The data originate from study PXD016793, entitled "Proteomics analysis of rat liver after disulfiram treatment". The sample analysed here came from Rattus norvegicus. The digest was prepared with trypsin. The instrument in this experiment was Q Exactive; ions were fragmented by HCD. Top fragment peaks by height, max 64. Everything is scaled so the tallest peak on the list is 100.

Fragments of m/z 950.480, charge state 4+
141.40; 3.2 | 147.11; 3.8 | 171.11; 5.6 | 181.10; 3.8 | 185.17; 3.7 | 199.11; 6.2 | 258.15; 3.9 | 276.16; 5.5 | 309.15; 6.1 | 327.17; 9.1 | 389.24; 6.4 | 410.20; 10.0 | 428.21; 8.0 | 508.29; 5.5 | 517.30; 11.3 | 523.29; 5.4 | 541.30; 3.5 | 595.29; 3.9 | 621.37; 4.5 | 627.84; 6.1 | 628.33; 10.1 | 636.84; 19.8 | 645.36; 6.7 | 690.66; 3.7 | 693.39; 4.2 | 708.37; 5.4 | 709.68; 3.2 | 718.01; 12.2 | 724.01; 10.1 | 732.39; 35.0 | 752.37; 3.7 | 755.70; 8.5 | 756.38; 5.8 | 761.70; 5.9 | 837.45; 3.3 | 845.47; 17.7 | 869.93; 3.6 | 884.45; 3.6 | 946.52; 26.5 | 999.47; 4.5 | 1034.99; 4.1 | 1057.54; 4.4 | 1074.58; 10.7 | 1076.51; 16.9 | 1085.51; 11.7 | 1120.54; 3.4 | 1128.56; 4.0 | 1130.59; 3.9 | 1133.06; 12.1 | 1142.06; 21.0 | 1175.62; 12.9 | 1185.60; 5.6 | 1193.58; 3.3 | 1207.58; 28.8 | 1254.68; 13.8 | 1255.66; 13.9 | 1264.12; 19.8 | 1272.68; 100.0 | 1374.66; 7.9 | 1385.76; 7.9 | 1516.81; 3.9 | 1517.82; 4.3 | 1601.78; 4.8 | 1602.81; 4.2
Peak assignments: 1272.68 is y12; 732.39 is y7; 1207.58 is b23²⁺; 946.52 is y9; 1142.06 is b22²⁺; 636.84 is y12²⁺; 1264.12 is b24²⁺; 845.47 is y8; 1076.51 is b21-H2O²⁺; 1255.66 is y12-NH3; 1254.68 is y12-H2O; 1175.62 is y11; 1133.06 is b22-H2O²⁺; 1085.51 is b21²⁺; 517.30 is y5; 1074.58 is y10; 724.01 is b21³⁺; 628.33 is y6-NH3; 327.17 is int(PTQ); 428.21 is int(PTQT); 1374.66 is b12; 1385.76 is y13; 645.36 is y6; 389.24 is y3; 199.11 is int(PT); 627.84 is y12-H2O²⁺; 309.15 is int(PTQ-H2O); 761.70 is b22³⁺; 171.11 is int(PT-CO); 508.29 is b5; 276.16 is y2; 1601.78 is b15; 621.37 is b6; 999.47 is b19²⁺; 1057.54 is y10-NH3; 1517.82 is y14 iso1; 693.39 is y13²⁺; 1034.99 is b20²⁺; 258.15 is y2-H2O; 1130.59 is b10; 1516.81 is y14; 181.10 is int(PT-H2O); 147.11 is y1; 185.17 is a2; 869.93 is b16²⁺; 541.30 is int(PTQTI); 837.45 is b8
Sequence: VISHAISEH[Carbamidomethyl]VEDAGVHSGDATLMLPTQTISQGAIEK 70%